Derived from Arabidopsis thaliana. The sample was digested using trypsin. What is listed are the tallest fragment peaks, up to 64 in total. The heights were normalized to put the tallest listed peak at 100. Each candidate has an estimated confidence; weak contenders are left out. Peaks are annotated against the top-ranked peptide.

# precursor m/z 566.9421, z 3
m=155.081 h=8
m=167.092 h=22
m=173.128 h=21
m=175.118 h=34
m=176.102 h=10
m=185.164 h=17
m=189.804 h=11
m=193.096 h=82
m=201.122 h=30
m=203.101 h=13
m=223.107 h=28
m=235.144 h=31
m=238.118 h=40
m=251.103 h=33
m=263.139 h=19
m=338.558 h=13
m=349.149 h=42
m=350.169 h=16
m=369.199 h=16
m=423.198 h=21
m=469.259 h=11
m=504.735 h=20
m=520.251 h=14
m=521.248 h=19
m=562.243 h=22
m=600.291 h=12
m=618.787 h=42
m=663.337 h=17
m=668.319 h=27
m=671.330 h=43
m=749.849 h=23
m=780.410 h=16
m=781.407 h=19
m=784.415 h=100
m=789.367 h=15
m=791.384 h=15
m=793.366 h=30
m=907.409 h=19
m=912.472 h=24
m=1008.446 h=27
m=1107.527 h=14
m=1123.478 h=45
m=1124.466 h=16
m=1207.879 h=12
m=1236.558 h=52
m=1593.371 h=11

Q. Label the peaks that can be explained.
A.
175.118 y1+
369.199 y2+
663.337 y4+
907.409 y6+
1008.446 y7+
504.735 y7++
1123.478 y8+
562.243 y8++
1236.558 y9+
618.787 y9++
668.319 y10++
749.849 y11++
793.366 y12++
201.122 b2+
173.128 a2+
350.169 int SYV

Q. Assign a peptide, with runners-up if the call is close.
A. ISYVLDTEDFFH[Carbamidomethyl]R
Match confidence: fairly confident, 90%

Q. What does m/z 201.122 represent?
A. m/z 201.122 corresponds to b2+, i.e. the first 2 residues (IS), charge 1+.

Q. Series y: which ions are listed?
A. y1, y2, y4, y6, y7, y8, y9, y10, y11 and y12.